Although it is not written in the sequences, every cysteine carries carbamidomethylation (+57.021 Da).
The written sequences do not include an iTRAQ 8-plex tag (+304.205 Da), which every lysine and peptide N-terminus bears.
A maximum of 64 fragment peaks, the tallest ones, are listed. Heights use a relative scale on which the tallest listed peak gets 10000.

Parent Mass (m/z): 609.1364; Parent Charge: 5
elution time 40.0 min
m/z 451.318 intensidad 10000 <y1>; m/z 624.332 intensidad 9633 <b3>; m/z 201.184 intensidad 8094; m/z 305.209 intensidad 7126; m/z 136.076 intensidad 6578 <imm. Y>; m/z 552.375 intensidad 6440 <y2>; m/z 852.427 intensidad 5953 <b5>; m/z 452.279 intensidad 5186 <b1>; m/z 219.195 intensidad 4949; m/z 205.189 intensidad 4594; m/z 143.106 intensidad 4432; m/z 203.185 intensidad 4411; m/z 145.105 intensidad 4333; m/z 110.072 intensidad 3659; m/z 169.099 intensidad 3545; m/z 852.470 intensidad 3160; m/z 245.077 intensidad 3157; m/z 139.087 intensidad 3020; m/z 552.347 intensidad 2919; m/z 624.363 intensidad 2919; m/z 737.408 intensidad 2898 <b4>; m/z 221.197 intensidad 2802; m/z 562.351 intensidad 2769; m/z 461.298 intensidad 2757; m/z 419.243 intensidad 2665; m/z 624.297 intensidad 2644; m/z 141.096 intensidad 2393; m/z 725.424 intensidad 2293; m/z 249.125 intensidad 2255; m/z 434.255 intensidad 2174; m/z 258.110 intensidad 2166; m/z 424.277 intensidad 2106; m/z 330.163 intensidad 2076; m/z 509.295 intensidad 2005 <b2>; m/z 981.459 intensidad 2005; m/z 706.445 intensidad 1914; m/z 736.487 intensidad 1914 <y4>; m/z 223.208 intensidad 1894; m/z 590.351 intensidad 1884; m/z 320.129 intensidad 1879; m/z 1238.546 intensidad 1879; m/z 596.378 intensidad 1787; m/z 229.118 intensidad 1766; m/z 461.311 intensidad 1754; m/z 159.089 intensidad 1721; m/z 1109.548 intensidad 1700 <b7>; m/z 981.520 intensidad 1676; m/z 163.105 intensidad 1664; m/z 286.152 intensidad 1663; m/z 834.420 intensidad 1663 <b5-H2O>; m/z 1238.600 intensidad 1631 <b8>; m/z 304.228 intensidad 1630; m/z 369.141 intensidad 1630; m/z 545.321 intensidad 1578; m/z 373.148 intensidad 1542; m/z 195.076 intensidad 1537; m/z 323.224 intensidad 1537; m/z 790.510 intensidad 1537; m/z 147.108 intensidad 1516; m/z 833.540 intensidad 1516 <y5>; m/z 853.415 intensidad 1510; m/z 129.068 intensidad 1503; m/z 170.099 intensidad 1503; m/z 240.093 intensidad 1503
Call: FGDLDEQEFVYKEPAITK
Estimated probability: 0.99
Alternative assignments: -
Modifications: only the fixed ones
Cleavages seen: 11 of 17
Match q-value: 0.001
Taxon: Felis catus
Precursor neutral mass: 3040.646 Da
Residues the ladder does not order: E6-Q7, F9-E13, A15-I16

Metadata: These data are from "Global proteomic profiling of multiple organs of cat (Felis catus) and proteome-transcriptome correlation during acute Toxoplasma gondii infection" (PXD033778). Organism of origin: Felis catus. Experimental condition: time: 7 days post-infection. Enzymatic digestion was performed using trypsin. MS instrument: TripleTOF 5600.